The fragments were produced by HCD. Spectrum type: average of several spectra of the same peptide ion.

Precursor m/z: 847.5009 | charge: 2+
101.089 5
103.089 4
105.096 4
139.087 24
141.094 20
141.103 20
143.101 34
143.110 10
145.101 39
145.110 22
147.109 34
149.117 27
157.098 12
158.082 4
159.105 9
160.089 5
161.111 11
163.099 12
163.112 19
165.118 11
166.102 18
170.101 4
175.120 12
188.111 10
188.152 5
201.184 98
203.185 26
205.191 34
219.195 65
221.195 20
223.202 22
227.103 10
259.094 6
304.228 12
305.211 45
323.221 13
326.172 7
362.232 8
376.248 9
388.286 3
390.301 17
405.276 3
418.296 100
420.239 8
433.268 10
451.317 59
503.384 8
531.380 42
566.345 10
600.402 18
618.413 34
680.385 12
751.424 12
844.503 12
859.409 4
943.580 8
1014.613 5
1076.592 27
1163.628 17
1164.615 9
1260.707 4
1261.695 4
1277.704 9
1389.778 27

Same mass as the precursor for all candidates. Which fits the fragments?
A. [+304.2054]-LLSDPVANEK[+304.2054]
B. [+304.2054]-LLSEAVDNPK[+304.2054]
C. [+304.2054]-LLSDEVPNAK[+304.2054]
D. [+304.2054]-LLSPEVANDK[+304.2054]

Candidate D, [+304.2054]-LLSPEVANDK[+304.2054]. The matched b and y ions number 6 for A, 6 for B, 6 for C and 12 for D.

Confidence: 99%
Assignments: y1 +K[+304.2054] 451.317, y2 +D 566.345, y3 +N 680.385, y4 +A 751.424, y7 +PEV 1076.592, y8 +S 1163.628, b1 +[+304.2054]-L 418.296, b2 +L 531.380, b3 +S 618.413, b5 +PE 844.503, b6 +V 943.580, b7 +A 1014.613, b3-H2O 600.402, a1 390.301, a2 503.384, internal PEV 326.172, whole tag 305.211, y8 iso1 1164.615